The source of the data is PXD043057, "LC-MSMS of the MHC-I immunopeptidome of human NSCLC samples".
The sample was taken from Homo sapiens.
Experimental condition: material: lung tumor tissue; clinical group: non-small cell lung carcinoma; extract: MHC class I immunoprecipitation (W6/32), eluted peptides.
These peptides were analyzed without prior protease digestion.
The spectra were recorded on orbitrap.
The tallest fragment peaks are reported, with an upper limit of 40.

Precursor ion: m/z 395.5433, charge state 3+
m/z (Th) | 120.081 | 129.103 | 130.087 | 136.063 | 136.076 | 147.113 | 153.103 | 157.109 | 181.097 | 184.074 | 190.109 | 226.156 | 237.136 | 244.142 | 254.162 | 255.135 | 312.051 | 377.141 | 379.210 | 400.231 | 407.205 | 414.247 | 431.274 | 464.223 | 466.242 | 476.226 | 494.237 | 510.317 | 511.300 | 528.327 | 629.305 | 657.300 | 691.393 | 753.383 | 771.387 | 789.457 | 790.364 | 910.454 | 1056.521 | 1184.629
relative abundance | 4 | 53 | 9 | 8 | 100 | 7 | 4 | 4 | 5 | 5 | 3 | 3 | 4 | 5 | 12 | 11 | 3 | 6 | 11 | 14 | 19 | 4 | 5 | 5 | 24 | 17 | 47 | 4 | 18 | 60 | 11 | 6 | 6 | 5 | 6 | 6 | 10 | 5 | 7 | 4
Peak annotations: 129.103 -> y1-H2O, 130.087 -> y1-NH3, 136.076 -> imm. Y, 147.113 -> y1, 244.142 -> b2, 254.162 -> int(PR), 379.210 -> a3, 407.205 -> b3, 414.247 -> y3-NH3, 431.274 -> y3, 466.242 -> a4, 476.226 -> b4-H2O, 494.237 -> b4, 510.317 -> y4-H2O, 511.300 -> y4-NH3, 528.327 -> y4, 629.305 -> a5, 657.300 -> b5, 691.393 -> y5, 910.454 -> b7
Sequences that fit:
#1 RSYSYPRQK (almost certain, 99%)
Calculated monoisotopic mass: 1183.6098 Da
Precursor error: -1.5 ppm
Intensity explained: 78%
Bonds covered: 7 of 8
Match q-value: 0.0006
Protein's organism: Homo sapiens
Measured neutral mass: 1183.608 Da
Residues the ladder does not order: R1-S2